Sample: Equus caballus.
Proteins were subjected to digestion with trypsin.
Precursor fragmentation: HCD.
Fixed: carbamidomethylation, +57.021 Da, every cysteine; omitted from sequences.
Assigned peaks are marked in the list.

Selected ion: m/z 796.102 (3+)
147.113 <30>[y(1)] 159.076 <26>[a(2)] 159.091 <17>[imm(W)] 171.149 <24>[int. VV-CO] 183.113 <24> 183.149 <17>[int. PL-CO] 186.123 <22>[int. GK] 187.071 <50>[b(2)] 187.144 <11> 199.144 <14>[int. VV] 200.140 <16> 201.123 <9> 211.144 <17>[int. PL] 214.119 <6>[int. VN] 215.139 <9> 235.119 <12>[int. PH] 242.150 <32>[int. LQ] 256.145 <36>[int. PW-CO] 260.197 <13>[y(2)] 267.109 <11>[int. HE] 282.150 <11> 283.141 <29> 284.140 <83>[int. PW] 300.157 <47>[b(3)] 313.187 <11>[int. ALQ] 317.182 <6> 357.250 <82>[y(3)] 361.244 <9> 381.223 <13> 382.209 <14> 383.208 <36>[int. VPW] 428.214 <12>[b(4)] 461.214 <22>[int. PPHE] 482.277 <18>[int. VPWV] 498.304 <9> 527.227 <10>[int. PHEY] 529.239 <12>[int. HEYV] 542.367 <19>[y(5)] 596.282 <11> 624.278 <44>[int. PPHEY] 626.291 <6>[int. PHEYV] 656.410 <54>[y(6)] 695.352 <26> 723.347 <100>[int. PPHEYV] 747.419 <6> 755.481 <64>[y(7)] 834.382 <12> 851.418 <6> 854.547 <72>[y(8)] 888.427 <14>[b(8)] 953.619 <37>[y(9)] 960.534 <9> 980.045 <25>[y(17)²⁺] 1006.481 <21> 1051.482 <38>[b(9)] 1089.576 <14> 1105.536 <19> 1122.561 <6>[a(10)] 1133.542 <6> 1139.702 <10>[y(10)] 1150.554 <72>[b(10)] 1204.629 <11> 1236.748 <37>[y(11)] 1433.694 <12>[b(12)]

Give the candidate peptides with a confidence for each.
DALQPPHEYVPWVVVNGKPLK [0.99]